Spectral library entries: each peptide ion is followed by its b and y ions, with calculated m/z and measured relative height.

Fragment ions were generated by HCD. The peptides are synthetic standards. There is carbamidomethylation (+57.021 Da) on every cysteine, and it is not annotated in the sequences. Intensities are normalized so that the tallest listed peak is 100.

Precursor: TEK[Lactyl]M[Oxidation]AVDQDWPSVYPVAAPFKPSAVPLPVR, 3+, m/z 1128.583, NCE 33
m/z 175.119 intensiteit 17.6 <y1>
m/z 231.098 intensiteit 4.6 <b2>
m/z 371.240 intensiteit 8.5 <y3>
m/z 431.214 intensiteit 42.0 <b3>
m/z 532.335 intensiteit 3.7 <y10++>
m/z 578.249 intensiteit 21.8 <b4>
m/z 581.377 intensiteit 33.3 <y5>
m/z 649.286 intensiteit 20.8 <b5>
m/z 654.395 intensiteit 7.3 <y12++>
m/z 680.445 intensiteit 4.9 <y6>
m/z 689.914 intensiteit 4.0 <y13++>
m/z 725.432 intensiteit 3.0 <y14++>
m/z 748.355 intensiteit 9.3 <b6>
m/z 751.482 intensiteit 4.7 <y7>
m/z 823.493 intensiteit 33.3 <y16++>
m/z 838.515 intensiteit 3.6 <y8>
m/z 905.025 intensiteit 17.1 <y17++>
m/z 935.567 intensiteit 91.2 <y9>
m/z 954.559 intensiteit 2.7 <y18++>
m/z 991.440 intensiteit 3.0 <b8>
m/z 1046.601 intensiteit 18.7 <y20++>
m/z 1063.662 intensiteit 8.4 <y10>
m/z 1106.467 intensiteit 3.3 <b9>
m/z 1139.641 intensiteit 14.4 <y21++>
m/z 1197.154 intensiteit 2.2 <y22++>
m/z 1210.731 intensiteit 7.1 <y11>
m/z 1292.546 intensiteit 2.8 <b10>
m/z 1307.783 intensiteit 100.0 <y12>
m/z 1318.697 intensiteit 3.0 <y24++>
m/z 1378.821 intensiteit 28.2 <y13>
m/z 1403.750 intensiteit 3.3 <y26++>
m/z 1449.858 intensiteit 23.5 <y14>
m/z 1548.926 intensiteit 5.3 <y15>
m/z 1645.979 intensiteit 62.5 <y16>
m/z 1809.042 intensiteit 19.8 <y17>

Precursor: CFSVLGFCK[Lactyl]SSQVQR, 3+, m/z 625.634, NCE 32
m/z 175.119 intensiteit 60.6 <y1>
m/z 303.178 intensiteit 22.3 <y2>
m/z 309.172 intensiteit 1.6 <y5++>
m/z 352.688 intensiteit 1.3 <y6++>
m/z 402.246 intensiteit 28.4 <y3>
m/z 452.746 intensiteit 5.9 <y7++>
m/z 494.207 intensiteit 0.8 <b4>
m/z 530.305 intensiteit 15.3 <y4>
m/z 606.296 intensiteit 9.1 <y9++>
m/z 617.337 intensiteit 85.9 <y5>
m/z 664.312 intensiteit 6.4 <b6>
m/z 704.369 intensiteit 100.0 <y6>
m/z 857.933 intensiteit 4.9 <y14++>
m/z 904.485 intensiteit 40.6 <y7>

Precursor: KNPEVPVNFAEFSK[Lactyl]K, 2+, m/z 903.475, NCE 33
m/z 147.113 intensiteit 22.5 <y1>
m/z 243.145 intensiteit 13.9 <b2>
m/z 347.229 intensiteit 54.5 <y2>
m/z 434.261 intensiteit 11.2 <y3>
m/z 568.309 intensiteit 15.4 <b5>
m/z 581.329 intensiteit 8.7 <y4>
m/z 710.372 intensiteit 10.4 <y5>
m/z 781.409 intensiteit 6.9 <y6>
m/z 782.406 intensiteit 17.0 <y13++>
m/z 1238.642 intensiteit 100.0 <y10>
m/z 1459.722 intensiteit 13.4 <b13>
m/z 1466.753 intensiteit 16.1 <y12>
m/z 1563.805 intensiteit 49.7 <y13>

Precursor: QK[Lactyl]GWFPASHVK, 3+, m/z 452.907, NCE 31
m/z 147.113 intensiteit 63.2 <y1>
m/z 235.640 intensiteit 0.4 <y4++>
m/z 246.181 intensiteit 13.1 <y2>
m/z 271.158 intensiteit 3.7 <y5++>
m/z 319.685 intensiteit 87.5 <y6++>
m/z 329.182 intensiteit 20.5 <b2>
m/z 383.240 intensiteit 12.9 <y3>
m/z 408.706 intensiteit 0.9 <b6++>
m/z 470.272 intensiteit 24.2 <y4>
m/z 486.259 intensiteit 3.1 <y8++>
m/z 541.309 intensiteit 43.4 <y5>
m/z 556.270 intensiteit 3.8 <b9++>
m/z 572.283 intensiteit 25.4 <b4>
m/z 638.362 intensiteit 100.0 <y6>
m/z 719.351 intensiteit 15.9 <b5>
m/z 785.430 intensiteit 4.1 <y7>

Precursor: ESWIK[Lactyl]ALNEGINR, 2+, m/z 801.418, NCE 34
m/z 175.119 intensiteit 26.8 <y1>
m/z 217.082 intensiteit 4.7 <b2>
m/z 289.162 intensiteit 7.2 <y2>
m/z 402.246 intensiteit 2.0 <y3>
m/z 403.161 intensiteit 22.6 <b3>
m/z 459.267 intensiteit 27.1 <y4>
m/z 516.245 intensiteit 4.0 <b4>
m/z 543.799 intensiteit 3.7 <y9++>
m/z 588.310 intensiteit 10.4 <y5>
m/z 702.353 intensiteit 33.2 <y6>
m/z 815.437 intensiteit 43.3 <y7>
m/z 886.474 intensiteit 93.5 <y8>
m/z 1086.590 intensiteit 100.0 <y9>
m/z 1199.674 intensiteit 25.8 <y10>
m/z 1385.754 intensiteit 3.1 <y11>

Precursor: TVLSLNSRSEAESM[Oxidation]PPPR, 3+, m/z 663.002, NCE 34
m/z 175.119 intensiteit 71.8 <y1>
m/z 201.123 intensiteit 100.0 <b2>
m/z 272.172 intensiteit 17.0 <y2>
m/z 314.207 intensiteit 20.1 <b3>
m/z 369.224 intensiteit 17.5 <y3>
m/z 401.239 intensiteit 29.8 <b4>
m/z 829.387 intensiteit 14.2 <y7>

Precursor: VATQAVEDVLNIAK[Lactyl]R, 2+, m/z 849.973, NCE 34
m/z 171.113 intensiteit 22.9 <b2>
m/z 175.119 intensiteit 100.0 <y1>
m/z 272.160 intensiteit 10.4 <b3>
m/z 400.219 intensiteit 13.2 <b4>
m/z 446.272 intensiteit 27.9 <y3>
m/z 471.256 intensiteit 21.2 <b5>
m/z 559.356 intensiteit 10.8 <y4>
m/z 673.399 intensiteit 28.5 <y5>
m/z 786.483 intensiteit 23.6 <y6>
m/z 885.552 intensiteit 22.5 <y7>
m/z 1000.579 intensiteit 25.4 <y8>
m/z 1129.621 intensiteit 70.2 <y9>
m/z 1228.690 intensiteit 51.7 <y10>
m/z 1299.727 intensiteit 50.3 <y11>